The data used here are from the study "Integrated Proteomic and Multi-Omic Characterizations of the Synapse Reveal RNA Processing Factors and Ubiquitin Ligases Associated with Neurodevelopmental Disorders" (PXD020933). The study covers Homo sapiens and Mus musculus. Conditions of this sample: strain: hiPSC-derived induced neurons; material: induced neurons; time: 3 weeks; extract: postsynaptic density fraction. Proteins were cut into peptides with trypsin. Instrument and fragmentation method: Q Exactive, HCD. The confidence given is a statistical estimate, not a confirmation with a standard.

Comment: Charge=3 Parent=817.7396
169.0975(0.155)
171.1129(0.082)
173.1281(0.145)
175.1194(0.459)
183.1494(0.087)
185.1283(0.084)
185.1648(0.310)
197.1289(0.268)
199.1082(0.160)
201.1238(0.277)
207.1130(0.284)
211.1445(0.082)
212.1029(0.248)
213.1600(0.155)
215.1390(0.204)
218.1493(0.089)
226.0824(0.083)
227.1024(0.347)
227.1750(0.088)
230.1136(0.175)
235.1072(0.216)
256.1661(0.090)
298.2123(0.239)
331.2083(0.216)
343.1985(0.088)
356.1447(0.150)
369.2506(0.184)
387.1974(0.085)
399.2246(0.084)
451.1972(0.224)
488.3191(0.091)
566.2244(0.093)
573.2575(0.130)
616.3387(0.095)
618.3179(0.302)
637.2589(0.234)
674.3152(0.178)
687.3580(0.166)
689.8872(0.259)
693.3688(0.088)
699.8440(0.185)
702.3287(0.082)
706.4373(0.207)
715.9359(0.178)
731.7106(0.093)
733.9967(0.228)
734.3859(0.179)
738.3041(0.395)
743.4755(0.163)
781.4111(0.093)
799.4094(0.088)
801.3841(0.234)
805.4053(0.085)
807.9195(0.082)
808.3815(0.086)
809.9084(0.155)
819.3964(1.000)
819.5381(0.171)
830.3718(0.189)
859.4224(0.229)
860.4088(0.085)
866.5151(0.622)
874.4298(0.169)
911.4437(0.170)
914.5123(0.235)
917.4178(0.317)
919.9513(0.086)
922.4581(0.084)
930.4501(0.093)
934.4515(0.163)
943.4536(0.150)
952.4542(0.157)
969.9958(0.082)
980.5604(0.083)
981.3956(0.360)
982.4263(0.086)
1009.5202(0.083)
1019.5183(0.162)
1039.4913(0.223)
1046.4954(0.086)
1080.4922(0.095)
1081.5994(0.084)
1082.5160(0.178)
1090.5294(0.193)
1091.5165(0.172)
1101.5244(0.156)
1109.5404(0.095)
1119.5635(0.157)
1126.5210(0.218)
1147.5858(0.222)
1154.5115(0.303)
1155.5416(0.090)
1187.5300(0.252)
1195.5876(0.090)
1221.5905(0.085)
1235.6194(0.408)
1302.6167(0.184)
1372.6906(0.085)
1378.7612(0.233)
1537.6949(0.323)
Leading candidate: ASALAC(cam)LKVPEANSSW(diox)MDTVIR
How sure: high
Mass error: +1.5 ppm
Bonds covered: 11 of 21
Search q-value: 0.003
Neutral mass: 2450.197 Da
Residues the ladder does not order: A1-A3, A5-L7, K8-V9, P10-N13, M17-D18, T19-V20
Ion assignments: {"175.12": "y1", "212.10": "b3-H2O", "230.11": "b3", "343.20": "b4", "399.22": "b8-H2O++", "488.32": "y4", "687.36": "b7", "734.39": "y6", "859.42": "b16++", "874.43": "y15-NH3++", "914.51": "b9", "934.45": "y7-H2O", "952.45": "y7", "1039.49": "y8", "1046.50": "y18-NH3++", "1082.52": "b20++", "1126.52": "y9", "1537.69": "y13"}